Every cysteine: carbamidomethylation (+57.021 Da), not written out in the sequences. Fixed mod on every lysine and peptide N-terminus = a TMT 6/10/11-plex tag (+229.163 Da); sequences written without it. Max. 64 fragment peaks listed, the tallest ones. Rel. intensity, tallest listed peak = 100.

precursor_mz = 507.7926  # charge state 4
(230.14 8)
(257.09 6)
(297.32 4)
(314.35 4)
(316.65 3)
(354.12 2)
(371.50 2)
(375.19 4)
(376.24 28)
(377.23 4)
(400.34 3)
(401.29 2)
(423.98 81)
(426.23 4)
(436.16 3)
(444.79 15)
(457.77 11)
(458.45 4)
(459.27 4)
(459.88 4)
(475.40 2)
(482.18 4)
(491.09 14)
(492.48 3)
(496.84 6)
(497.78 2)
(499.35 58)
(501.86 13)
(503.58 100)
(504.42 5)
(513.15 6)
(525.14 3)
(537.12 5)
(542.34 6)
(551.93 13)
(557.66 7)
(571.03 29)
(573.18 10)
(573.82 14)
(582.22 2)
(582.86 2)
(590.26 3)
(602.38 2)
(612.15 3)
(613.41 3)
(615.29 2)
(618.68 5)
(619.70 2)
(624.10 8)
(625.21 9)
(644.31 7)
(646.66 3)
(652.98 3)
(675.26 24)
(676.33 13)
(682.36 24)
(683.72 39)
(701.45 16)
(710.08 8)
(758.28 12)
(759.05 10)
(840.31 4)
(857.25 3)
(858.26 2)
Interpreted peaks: {"y1+": 376.24, "y5++": 444.79, "b4++": 457.77, "b6++": 571.03, "b8++": 701.45, "b9++": 758.28, "precursor-H2O++++": 503.58, "y1+ isotope": 377.23}
Top hit: ETPKPEFNNHK [near certain, 99%]
Molecular formula: C83[13C]12H149N20[15N]3O25 | Mass error: +0.2 ppm | Share of listed intensity explained: 30% | Bond coverage: 5 of 10 | Source protein: Ryanodine receptor 2 (Ryr2, E9Q401) | Location: 1364-1374 | Protein's organism: Mus musculus | Neutral mass: 2027.141 Da

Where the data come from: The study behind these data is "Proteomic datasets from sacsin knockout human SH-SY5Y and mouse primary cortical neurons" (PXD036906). Source organism: Mus musculus. Digestion enzyme: trypsin. Which fragmentation method? CID. Expect fragment mass errors of up to 0.5 m/z.